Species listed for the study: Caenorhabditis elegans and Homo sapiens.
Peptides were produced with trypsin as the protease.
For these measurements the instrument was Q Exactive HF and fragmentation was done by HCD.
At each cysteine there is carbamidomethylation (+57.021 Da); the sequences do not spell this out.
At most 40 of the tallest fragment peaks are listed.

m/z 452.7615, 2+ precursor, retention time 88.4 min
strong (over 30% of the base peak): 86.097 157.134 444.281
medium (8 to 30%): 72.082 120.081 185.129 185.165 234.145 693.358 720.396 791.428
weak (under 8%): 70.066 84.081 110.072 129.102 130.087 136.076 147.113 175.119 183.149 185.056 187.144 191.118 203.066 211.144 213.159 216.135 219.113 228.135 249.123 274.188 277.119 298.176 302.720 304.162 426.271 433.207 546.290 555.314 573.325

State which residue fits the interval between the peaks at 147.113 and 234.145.
Taking the difference yields 87.032, in agreement with serine (S), residue mass 87.032.

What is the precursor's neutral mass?
Neutral mass: 903.508 Da; formula: (m/z − 1.00728) × 2.

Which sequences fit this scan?
LAFEPLSK [0.99]

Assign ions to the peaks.
86.097 (imm L/I) | 444.281 (y4) | 157.134 (a2) | 120.081 (imm F) | 185.129 (b2) | 234.145 (y2) | 720.396 (y6) | 791.428 (y7) | 70.066 (imm P) | 129.102 (y1-H2O) | 298.176 (int PLS) | 277.119 (int FE) | 147.113 (y1) | 183.149 (int PL-CO) | 249.123 (int FE-CO) | 211.144 (int PL) | 84.081 (imm K-NH3) | 555.314 (y5-H2O) | 130.087 (y1-NH3) | 573.325 (y5) | 219.113 (int AF) | 216.135 (y2-H2O) | 191.118 (int AF-CO) | 426.271 (y4-H2O)